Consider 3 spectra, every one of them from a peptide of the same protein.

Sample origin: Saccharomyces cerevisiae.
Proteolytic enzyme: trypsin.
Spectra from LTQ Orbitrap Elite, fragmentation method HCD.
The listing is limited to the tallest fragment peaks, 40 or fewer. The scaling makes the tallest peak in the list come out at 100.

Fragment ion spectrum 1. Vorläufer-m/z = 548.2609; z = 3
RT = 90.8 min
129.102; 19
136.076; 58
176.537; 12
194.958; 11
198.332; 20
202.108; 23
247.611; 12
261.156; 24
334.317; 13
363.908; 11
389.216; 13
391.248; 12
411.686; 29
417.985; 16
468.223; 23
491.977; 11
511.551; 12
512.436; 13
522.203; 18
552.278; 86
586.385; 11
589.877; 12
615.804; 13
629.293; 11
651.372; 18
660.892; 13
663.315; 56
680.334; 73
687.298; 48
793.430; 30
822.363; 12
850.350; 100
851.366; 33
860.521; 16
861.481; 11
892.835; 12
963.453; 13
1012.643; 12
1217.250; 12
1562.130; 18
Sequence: WEHAYYLQYQNK
Confidence in the match: very high
Competing matches: n/a
Peak identities: y1-H2O = 129.102, immonium Y = 136.076, y2 = 261.156, y3 = 389.216, y4 = 552.278, y5-NH3 = 663.315, y5 = 680.334, b5 = 687.298, y6 = 793.430, a6 = 822.363, b6 = 850.350, b7 = 963.453

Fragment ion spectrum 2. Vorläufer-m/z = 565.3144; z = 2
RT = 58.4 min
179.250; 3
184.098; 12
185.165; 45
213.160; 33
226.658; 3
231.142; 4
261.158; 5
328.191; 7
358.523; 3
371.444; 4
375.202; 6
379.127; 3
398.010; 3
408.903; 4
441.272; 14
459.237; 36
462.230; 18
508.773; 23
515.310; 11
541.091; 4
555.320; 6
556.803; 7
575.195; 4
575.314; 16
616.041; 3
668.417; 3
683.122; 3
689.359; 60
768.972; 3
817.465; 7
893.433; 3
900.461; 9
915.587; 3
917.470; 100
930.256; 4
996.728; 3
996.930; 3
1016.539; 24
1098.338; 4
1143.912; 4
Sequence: IVK(succ)NLSNGGK
Confidence in the match: high
Competing matches: n/a
Peak identities: a2 = 185.165, b2 = 213.160, y3 = 261.158, y4 = 375.202, b3 = 441.272, y8++ = 459.237, y5 = 462.230, y9++ = 508.773, b4 = 555.320, precursor-NH3++ = 556.803, y6 = 575.314, y7 = 689.359, y8 = 917.470, y9 = 1016.539

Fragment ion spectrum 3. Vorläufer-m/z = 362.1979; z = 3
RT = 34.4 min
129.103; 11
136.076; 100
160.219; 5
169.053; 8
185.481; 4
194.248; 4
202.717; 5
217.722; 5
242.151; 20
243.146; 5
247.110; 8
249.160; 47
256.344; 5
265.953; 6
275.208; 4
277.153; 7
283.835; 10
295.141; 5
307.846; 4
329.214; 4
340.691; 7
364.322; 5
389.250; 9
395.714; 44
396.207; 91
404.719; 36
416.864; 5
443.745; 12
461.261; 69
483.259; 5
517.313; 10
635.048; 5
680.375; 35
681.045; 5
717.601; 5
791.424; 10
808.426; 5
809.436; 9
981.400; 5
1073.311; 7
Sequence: YLQYQNKK
Confidence in the match: very high
Competing matches: n/a
Peak identities: y1-H2O = 129.103, immonium Y = 136.076, internal LQ = 242.151, internal NK = 243.146, a2 = 249.160, y2 = 275.208, b2 = 277.153, y7+++ = 307.846, y5++ = 340.691, y3 = 389.250, y6-NH3++ = 396.207, y6++ = 404.719, y7++ = 461.261, y4 = 517.313, y5 = 680.375, y6 = 808.426

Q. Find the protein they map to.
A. Superoxide dismutase [Mn], mitochondrial (SOD2, P00447).

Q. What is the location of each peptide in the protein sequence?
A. IVKNLSNGGK (162-171), WEHAYYLQYQNK (196-207), YLQYQNKK (201-208).

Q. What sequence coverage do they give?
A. Covered residues: 23/233 (10%).